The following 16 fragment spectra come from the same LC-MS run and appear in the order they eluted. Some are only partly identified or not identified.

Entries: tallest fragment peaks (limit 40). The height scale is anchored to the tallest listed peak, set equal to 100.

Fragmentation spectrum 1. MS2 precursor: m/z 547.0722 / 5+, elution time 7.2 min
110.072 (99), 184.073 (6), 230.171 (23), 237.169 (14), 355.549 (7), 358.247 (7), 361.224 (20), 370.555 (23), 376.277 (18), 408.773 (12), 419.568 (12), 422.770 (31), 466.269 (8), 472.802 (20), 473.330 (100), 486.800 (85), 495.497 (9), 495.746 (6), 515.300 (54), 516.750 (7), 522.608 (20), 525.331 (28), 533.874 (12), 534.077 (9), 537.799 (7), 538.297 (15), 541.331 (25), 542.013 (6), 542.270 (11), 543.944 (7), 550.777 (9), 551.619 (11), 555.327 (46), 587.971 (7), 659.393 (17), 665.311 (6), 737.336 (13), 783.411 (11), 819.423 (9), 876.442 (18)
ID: [+229.1629]-QK[+229.1629]EQHM[+15.9949]GSGGDSHGC[+57.0215]GEPK[+229.1629] picked at isotope +2
Confidence: secure, 99%
Intensity explained: 66%
Identified fragments: Imm-H 110.07; whole tag 230.17; y2^2+ 237.17; b2^2+ 358.25; b5^3+ 370.56; y1 376.28; b6^3+ 419.57; b3^2+ 422.77; y2 473.33; b4^2+ 486.80; precursor-64^5+ 533.87; precursor-64^5+ iso1 534.08; b11^3+ 543.94; y8^2+ 550.78; b5^2+ 555.33; y4 659.39; y11^2+ 665.31; y13^2+ 737.34; y5 819.42; y6 876.44

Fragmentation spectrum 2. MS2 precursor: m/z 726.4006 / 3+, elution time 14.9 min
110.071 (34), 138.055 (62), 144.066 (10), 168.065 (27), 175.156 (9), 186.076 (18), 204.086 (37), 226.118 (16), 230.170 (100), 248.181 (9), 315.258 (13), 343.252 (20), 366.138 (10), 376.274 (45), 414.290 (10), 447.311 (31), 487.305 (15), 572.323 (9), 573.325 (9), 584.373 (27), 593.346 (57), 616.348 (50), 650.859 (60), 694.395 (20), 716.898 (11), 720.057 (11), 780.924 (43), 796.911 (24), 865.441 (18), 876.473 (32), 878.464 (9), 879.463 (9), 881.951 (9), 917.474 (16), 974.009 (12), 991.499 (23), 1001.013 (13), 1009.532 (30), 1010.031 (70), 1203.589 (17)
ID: [+229.1629]-LASDK[+229.1629]PDDYEHAK[+229.1629] picked at isotope +1
Confidence: secure, 99%
Intensity explained: 63%
Identified fragments: Imm-H 110.07; whole tag 230.17; a1 315.26; b1 343.25; y1 376.27; b2 414.29; y2 447.31; b5^2+ 487.31; y3 584.37; b7^2+ 593.35; b4 616.35; b8^2+ 650.86; precursor-18^3+ 720.06; y9^2+ 780.92; b10^2+ 796.91; b11^2+ 865.44; y5 876.47; y11^2+ 881.95; y12^2+ 917.47; y6 991.50; y8 1203.59

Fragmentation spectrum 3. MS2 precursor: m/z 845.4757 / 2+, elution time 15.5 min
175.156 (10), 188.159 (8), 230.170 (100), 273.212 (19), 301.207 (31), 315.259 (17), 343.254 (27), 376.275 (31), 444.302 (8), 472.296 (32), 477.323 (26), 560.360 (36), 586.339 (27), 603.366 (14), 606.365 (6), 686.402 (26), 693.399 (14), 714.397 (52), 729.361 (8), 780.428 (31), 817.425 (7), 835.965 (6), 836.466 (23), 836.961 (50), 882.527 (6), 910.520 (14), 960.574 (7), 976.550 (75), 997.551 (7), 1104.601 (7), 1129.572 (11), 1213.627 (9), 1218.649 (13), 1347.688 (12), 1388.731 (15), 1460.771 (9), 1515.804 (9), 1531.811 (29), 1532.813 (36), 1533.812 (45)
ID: [+229.1629]-LEEEEAEVK[+229.1629]R
Confidence: outside chance, 25%
Alternatives: [+229.1629]-APSEDTGLQPSK[+229.1629] picked at isotope +2 - outside chance, 25%; [+229.1629]-APSEDTGLQ[+0.9840]PSK[+229.1629] picked at isotope +1 - outside chance, 5%; anything else - uncertain, 45%
Identified fragments (best match): whole tag 230.17; a1 315.26; b1 343.25; a2 444.30; b2 472.30; precursor-18^2+ 836.47; precursor-17^2+ 836.96; y6 960.57; y8 1218.65; y9 1347.69

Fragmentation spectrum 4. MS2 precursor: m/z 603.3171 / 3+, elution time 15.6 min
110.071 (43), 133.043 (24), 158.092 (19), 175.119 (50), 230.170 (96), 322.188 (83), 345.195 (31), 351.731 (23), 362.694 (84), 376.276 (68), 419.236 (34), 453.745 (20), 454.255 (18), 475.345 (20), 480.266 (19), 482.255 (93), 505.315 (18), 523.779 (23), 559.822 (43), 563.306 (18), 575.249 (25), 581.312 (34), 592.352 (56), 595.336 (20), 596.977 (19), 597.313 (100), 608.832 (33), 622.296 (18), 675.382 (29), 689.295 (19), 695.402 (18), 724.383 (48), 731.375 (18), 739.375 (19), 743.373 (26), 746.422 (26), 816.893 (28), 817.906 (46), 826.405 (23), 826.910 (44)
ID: [+229.1629]-DHIELC[+57.0215]AM[+15.9949]SEK[+229.1629] picked at isotope +1
Confidence: probable, 90%
Intensity explained: 56%
Identified fragments: Imm-H 110.07; Imm-C(cam) 133.04; whole tag 230.17; b1 345.20; b4^2+ 362.69; y1 376.28; b5^2+ 419.24; a2 454.26; b2 482.26; y2 505.32; y3 592.35; b3 595.34; precursor-18^3+ 596.98; precursor-18^3+ iso1 597.31; y4-64 675.38; b4 724.38; y4 739.38; y5-64 746.42

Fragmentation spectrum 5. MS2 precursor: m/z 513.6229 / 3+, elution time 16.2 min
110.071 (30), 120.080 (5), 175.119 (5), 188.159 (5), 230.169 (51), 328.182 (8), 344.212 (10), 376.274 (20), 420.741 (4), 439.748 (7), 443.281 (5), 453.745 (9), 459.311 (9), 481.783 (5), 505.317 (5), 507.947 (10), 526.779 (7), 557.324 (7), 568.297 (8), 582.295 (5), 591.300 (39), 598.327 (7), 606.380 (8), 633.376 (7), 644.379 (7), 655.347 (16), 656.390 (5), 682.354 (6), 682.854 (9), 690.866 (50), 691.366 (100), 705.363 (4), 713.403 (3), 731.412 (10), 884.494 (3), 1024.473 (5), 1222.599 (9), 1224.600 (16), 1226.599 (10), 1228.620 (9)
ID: unassigned

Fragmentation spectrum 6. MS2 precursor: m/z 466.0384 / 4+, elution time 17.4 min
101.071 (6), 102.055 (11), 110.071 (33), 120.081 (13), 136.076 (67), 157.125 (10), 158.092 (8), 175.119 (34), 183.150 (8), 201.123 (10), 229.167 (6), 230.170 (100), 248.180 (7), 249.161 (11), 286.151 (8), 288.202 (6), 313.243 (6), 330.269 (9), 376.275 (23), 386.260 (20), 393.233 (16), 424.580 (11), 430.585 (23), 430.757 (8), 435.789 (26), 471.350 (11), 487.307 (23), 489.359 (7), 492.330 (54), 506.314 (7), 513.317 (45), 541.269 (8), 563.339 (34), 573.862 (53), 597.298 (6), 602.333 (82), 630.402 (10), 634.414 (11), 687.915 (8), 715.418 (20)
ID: K[+229.1629]EDLYLK[+229.1629]PIQR
Confidence: secure, 98%
Intensity explained: 68%
Identified fragments: Imm-Q 101.07; Imm-E 102.06; Imm-Y 136.08; y1-17 158.09; y1 175.12; whole tag 230.17; y2-17 286.15; a1 330.27; y5^2+ 435.79; int. LK[+229.1629] 471.35; b2 487.31; y6^2+ 492.33; y4 513.32; y7^2+ 573.86; b3 602.33; y8^2+ 630.40; int. YLK[+229.1629] 634.41; y9^2+ 687.92; b4 715.42

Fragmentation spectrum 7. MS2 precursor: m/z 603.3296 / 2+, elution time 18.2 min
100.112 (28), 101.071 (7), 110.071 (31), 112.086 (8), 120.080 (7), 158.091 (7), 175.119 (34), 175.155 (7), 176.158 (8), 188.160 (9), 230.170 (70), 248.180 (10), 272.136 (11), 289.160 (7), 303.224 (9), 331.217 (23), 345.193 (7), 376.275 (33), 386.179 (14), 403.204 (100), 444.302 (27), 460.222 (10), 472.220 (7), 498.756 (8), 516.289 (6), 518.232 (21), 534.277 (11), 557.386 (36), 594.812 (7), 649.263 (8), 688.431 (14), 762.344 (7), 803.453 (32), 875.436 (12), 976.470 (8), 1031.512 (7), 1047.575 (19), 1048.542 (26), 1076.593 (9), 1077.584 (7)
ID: [+229.1629]-TLLMN[+0.9840]NNR
Confidence: secure, 99%
Intensity explained: 62%
Identified fragments: Imm-R-17 112.09; y1-17 158.09; y1 175.12; whole tag 230.17; y2-17 272.14; y2 289.16; a1 303.22; b1 331.22; y3-17 386.18; y3 403.20; b2 444.30; y4 518.23; b3 557.39; precursor-17^2+ 594.81; y5 649.26; b4 688.43; b5 803.45; y7 875.44

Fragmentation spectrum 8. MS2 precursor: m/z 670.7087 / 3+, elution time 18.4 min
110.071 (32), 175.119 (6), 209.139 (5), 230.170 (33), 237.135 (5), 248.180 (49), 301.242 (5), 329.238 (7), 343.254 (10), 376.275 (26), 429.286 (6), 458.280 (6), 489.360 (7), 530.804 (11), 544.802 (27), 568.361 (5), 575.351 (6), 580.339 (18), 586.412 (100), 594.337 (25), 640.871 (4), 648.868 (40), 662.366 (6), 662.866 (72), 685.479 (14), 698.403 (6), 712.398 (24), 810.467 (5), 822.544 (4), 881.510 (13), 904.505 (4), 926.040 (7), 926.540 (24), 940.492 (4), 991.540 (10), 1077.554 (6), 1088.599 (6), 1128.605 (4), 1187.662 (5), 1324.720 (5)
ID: [+229.1629]-LPQNQAHSTLDSTLVR picked at isotope +1
Confidence: favoured, 80%
Alternatives: anything else - outside chance, 20%
Identified fragments: Imm-H 110.07; y1 175.12; whole tag 230.17; b1 343.25; b3 568.36; y5 575.35; b5 810.47; b6 881.51; y8 904.51; y9 991.54; y10 1128.61

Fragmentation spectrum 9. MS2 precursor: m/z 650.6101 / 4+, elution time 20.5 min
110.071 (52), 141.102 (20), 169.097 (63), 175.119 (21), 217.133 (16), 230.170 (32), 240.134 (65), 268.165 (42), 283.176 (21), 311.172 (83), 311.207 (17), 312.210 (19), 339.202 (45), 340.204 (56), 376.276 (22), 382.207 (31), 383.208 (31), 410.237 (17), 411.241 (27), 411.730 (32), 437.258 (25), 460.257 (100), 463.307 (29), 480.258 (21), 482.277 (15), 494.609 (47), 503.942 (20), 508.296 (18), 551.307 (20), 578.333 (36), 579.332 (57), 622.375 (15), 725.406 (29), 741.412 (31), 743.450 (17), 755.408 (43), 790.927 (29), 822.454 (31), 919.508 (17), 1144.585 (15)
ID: [+229.1629]-DTLLALHQHGGHAVPPFDSK[+229.1629] picked at isotope +1
Confidence: probable, 90%
Intensity explained: 44%
Identified fragments: Imm-H 110.07; whole tag 230.17; int. AVP 268.17; y1 376.28; y5^2+ 411.73; y6^2+ 460.26; y2 463.31; b12^3+ 503.94; y3 578.33; y3 iso1 579.33; y4 725.41; b5 743.45; b12^2+ 755.41; b13^2+ 790.93; y5 822.45; y6 919.51

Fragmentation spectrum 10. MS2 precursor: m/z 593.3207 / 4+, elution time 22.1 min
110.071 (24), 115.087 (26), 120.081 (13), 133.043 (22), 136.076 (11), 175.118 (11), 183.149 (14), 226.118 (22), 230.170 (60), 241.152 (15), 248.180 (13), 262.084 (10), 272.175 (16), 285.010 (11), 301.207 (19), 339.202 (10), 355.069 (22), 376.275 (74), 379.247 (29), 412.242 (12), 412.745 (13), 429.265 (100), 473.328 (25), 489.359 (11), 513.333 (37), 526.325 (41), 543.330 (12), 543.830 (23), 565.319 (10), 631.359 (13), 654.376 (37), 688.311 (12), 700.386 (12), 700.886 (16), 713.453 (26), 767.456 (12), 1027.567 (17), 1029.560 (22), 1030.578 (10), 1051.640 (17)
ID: [+229.1629]-AQPQLC[+57.0215]ETC[+57.0215]PLQSLHK[+229.1629] picked at isotope +2
Confidence: secure, 99%
Intensity explained: 60%
Identified fragments: Imm-H 110.07; Imm-C(cam) 133.04; int. QP 226.12; whole tag 230.17; int. TC[+57.0215] 262.08; b1 301.21; int. PQL 339.20; y1 376.28; b2-17 412.24; y5-17^2+ 412.75; b2 429.27; y2 513.33; b3 526.33; b4 654.38; y4 713.45; b5 767.46; y7 1051.64

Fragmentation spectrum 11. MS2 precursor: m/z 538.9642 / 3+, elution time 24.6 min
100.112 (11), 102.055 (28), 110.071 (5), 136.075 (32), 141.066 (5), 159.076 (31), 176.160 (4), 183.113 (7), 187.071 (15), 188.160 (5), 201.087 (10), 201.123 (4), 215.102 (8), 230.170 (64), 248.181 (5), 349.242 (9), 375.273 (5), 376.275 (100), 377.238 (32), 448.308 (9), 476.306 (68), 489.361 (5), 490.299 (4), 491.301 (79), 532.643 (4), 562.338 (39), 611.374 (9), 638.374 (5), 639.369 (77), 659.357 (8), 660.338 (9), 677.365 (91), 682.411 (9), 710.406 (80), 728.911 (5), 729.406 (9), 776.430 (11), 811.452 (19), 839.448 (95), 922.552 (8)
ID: [+229.1629]-FVYAEVN[+0.9840]ADK[+229.1629]
Confidence: secure, 99%
Intensity explained: 91%
Identified fragments: Imm-E 102.06; Imm-Y 136.08; int. N[+0.9840]A-28 159.08; int. N[+0.9840]A 187.07; int. AE 201.09; int. VN[+0.9840] 215.10; whole tag 230.17; a1 349.24; y1 376.28; b1 377.24; a2 448.31; b2 476.31; y2 491.30; y3 562.34; a3 611.37; b3 639.37; y4-18 659.36; y4-17 660.34; y4 677.37; a4 682.41; b4 710.41; y5 776.43; a5 811.45; b5 839.45

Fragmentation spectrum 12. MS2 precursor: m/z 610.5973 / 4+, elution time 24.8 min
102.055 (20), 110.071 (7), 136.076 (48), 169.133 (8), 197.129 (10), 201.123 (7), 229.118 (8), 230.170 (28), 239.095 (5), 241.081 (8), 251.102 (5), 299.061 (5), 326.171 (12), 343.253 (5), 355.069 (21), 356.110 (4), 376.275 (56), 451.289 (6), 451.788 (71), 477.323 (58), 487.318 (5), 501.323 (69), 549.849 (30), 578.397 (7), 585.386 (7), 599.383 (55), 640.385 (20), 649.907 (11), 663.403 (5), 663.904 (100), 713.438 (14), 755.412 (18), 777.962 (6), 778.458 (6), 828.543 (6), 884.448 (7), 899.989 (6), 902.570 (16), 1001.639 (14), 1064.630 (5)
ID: [+229.1629]-K[+229.1629]LSDVPVEVEEDYTK[+229.1629] picked at isotope +1
Confidence: secure, 99%
Intensity explained: 86%
Identified fragments: Imm-E 102.06; Imm-Y 136.08; int. VP-28 169.13; int. VP 197.13; int. LS 201.12; int. VE 229.12; whole tag 230.17; int. PVE 326.17; y1 376.28; b4^2+ 451.79; y2 477.32; b5^2+ 501.32; b6^2+ 549.85; b7^2+ 599.38; y3 640.39; b8^2+ 663.90; b9^2+ 713.44; y4 755.41; b10^2+ 777.96; b10^2+ iso1 778.46; y5 884.45; b12^2+ 899.99; b4 902.57; b5 1001.64

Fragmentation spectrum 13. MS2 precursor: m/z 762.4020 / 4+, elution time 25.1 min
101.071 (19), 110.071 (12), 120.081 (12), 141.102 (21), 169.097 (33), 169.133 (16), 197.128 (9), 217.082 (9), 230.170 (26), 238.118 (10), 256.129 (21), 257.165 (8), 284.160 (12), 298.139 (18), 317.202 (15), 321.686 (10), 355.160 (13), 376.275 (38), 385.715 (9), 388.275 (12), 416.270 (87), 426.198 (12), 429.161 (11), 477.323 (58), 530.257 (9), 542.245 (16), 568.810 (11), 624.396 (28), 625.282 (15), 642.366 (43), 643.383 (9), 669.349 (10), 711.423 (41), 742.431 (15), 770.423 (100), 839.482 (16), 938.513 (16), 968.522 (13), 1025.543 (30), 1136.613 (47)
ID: [+229.1629]-SVPEQPASPVSEETIQPAEQSFTK[+229.1629] picked at isotope +2
Confidence: secure, 99%
Intensity explained: 90%
Identified fragments: Imm-Q 101.07; Imm-F 120.08; int. PA-28 141.10; int. PA 169.10; int. VP-28 169.13; int. VP 197.13; int. SE 217.08; whole tag 230.17; int. PAS-18 238.12; int. PAS 256.13; int. SPV 284.16; int. PAE 298.14; b1 317.20; int. PEQ 355.16; y1 376.28; a2 388.28; b2 416.27; int. EQPA 426.20; y2 477.32; int. PVSEE 542.25; y8^2+ 568.81; y3 624.40; b4 642.37; y4 711.42; a5 742.43; b5 770.42; y5 839.48; b7 938.51; y6 968.52; b8 1025.54; y8 1136.61

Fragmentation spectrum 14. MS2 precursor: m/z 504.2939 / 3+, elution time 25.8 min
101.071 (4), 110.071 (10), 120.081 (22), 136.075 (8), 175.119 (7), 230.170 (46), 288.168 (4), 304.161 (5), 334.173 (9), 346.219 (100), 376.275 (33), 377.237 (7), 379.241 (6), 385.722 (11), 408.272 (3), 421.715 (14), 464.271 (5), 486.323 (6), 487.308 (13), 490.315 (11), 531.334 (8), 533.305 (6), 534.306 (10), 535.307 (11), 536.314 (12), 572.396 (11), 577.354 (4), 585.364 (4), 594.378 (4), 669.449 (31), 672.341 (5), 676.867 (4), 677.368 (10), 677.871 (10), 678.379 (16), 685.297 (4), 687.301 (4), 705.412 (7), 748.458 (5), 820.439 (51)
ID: [+229.1629]-FSLQDPPVK[+229.1629] + a sodium ion in place of a proton (+21.982 Da) (site open)
Confidence: probable, 90%
Identified fragments: Imm-Q 101.07; Imm-F 120.08; whole tag 230.17; y1 376.28; b1 377.24; b2 464.27; y3 572.40; b3 577.35; y4 669.45; b4 705.41

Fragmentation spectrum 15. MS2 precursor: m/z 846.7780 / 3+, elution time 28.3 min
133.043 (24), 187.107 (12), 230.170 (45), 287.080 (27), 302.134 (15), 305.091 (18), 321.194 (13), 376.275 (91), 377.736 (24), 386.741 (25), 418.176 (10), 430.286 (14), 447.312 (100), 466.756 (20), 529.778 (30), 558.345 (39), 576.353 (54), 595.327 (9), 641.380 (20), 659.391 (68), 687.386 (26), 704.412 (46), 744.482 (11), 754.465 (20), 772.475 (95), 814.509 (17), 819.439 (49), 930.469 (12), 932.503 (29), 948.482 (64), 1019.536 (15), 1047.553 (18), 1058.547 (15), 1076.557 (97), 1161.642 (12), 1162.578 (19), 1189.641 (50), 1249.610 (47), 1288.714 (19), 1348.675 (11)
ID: [+229.1629]-SIQTIC[+57.0215]SGLVSDVEDQEAK[+229.1629] picked at isotope +1
Confidence: secure, 99%
Intensity explained: 90%
Identified fragments: Imm-C(cam) 133.04; int. VS 187.11; whole tag 230.17; int. C[+57.0215]SG-18 287.08; int. VSD 302.13; int. C[+57.0215]SG 305.09; y1 376.28; int. IC[+57.0215]SG 418.18; b2 430.29; y2 447.31; b3 558.35; y3 576.35; b4-18 641.38; b4 659.39; y4-17 687.39; y4 704.41; a5 744.48; b5-18 754.47; b5 772.48; y5 819.44; y6-18 930.47; b6 932.50; y6 948.48; b7 1019.54; y7 1047.55; b8-18 1058.55; b8 1076.56; a9 1161.64; y8 1162.58; b9 1189.64; y9 1249.61; b10 1288.71; y10 1348.68

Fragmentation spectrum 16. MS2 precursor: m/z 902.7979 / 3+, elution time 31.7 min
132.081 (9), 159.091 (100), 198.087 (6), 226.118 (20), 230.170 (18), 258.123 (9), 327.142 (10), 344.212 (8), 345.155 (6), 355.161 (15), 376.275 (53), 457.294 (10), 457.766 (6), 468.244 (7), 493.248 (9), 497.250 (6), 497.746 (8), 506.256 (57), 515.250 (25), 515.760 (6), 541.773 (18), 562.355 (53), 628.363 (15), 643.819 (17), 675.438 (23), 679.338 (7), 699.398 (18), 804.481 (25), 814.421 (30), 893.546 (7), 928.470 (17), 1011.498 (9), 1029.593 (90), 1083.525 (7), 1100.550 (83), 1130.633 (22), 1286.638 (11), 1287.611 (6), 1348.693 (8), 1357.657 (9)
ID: [+229.1629]-NLGNADNTAWASMTPQELWK[+229.1629] picked at isotope +1
Confidence: secure, 99%
Intensity explained: 79%
Identified fragments: Imm-W 159.09; int. PQ 226.12; whole tag 230.17; int. AW 258.12; int. WAS-18 327.14; b1 344.21; int. WAS 345.16; int. PQE 355.16; y1 376.28; b2 457.29; y5-18^2+ 457.77; int. PQEL 468.24; y2 562.36; b4 628.36; y3 675.44; b5 699.40; y4 804.48; b6 814.42; b7 928.47; b8-18 1011.50; y6 1029.59; b9-17 1083.53; b9 1100.55; y7 1130.63; b10 1286.64; y9 1348.69; b11 1357.66

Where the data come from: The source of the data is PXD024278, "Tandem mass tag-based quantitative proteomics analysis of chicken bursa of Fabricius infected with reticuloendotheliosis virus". Organism of origin: Gallus gallus. The study examines how reticuloendotheliosis virus infection changes the proteome of the chicken bursa of Fabricius over time. Uninfected control chickens were compared with chickens 7, 14, 21 and 28 days after intraperitoneal infection, three chickens per group, using TMT labelling with all groups pooled in each multiplexed set. Bursa ground in liquid nitrogen, TCA/acetone precipitation, SDS lysis, trypsin digestion, TMT labelling and pooling, high-pH reversed-phase fractionation into 6 fractions; nanoLC (EASY-nLC 1000) Q Exactive Plus DDA. Experimental condition: strain: specific-pathogen-free chicken; material: bursa of Fabricius; fraction: 5. The digesting enzyme was trypsin. Spectra were recorded on Q Exactive Plus using HCD fragmentation.